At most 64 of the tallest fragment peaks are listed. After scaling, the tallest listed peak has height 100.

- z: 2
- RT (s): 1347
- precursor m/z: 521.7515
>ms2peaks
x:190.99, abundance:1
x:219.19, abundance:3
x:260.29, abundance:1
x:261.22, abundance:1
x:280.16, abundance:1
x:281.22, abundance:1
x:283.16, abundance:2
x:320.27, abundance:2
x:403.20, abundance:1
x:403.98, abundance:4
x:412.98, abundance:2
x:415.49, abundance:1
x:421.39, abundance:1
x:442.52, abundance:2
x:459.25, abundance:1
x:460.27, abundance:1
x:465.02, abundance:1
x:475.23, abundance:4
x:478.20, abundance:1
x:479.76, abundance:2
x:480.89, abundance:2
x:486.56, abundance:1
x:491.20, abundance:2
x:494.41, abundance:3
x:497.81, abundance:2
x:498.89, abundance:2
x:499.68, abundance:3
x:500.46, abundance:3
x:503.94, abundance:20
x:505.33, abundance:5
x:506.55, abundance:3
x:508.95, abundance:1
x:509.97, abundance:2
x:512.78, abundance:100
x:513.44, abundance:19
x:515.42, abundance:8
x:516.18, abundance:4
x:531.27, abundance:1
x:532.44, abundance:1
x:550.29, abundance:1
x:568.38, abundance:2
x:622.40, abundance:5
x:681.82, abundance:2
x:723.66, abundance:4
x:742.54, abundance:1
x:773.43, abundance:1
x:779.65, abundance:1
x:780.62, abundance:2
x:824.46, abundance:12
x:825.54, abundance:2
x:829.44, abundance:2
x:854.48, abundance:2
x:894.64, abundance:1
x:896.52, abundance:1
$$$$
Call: FATTFNADR (98%)
Theoretical neutral mass: 1041.4880 Da | Precursor mass error: +0.5 ppm | Bonds covered: 4 of 8
Peak annotations:
475.23	y4
622.40	y5
824.46	y7
412.98	y7++
219.19	b2
320.27	b3
512.78	precursor-H2O++
825.54	y7 M+1

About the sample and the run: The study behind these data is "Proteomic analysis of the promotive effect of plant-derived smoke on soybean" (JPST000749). Recorded for this sample: organism: Glycine max (soybean). Proteins were subjected to digestion with trypsin. The spectra were recorded on LTQ Orbitrap. Expect fragment mass errors of up to 0.5 m/z.